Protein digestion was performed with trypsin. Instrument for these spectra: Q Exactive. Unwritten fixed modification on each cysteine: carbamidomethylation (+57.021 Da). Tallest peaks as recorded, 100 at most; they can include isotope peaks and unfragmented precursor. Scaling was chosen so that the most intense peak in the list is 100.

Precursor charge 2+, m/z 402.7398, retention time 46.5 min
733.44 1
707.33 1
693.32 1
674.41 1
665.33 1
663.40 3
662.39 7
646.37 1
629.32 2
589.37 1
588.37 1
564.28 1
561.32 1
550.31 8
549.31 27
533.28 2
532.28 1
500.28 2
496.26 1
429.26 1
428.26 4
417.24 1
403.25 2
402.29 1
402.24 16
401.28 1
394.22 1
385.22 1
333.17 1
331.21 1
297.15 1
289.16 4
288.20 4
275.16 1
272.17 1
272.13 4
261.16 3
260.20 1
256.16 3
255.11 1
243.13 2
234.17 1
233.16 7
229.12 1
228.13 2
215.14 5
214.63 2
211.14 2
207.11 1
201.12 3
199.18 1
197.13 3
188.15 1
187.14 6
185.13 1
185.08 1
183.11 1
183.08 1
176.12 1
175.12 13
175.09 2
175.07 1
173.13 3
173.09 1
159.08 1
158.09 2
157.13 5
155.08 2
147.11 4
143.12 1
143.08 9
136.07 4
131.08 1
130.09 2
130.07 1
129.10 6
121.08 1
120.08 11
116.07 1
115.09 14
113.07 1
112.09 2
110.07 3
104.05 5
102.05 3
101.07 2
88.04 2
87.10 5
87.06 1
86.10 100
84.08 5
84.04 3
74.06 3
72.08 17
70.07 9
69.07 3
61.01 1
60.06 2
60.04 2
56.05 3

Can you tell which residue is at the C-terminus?
R = arginine.

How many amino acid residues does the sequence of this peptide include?
Residue count: 7.

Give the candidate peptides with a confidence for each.
* AAIFINR, probability 95%

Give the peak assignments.
175.12 = y1, 289.16 = y2, 549.31 = y4, 275.16 = y4^2, 662.39 = y5, 733.44 = y6, 143.08 = b2, 256.16 = b3, 158.09 = y1-NH3, 272.13 = y2-NH3, 532.28 = y4-NH3, 385.22 = b4-H2O, 115.09 = a2, 157.13 = internal AI-CO, 185.13 = internal AI, 228.13 = internal IN, 233.16 = internal IF-CO, 261.16 = internal IF, 86.10 = immonium L/I, 87.06 = immonium N, 112.09 = immonium R-NH3, 120.08 = immonium F, 87.10 = immonium L/I isotope, 121.08 = immonium F isotope, 176.12 = y1 isotope, 234.17 = internal IF-CO isotope, 550.31 = y4 isotope, 663.40 = y5 isotope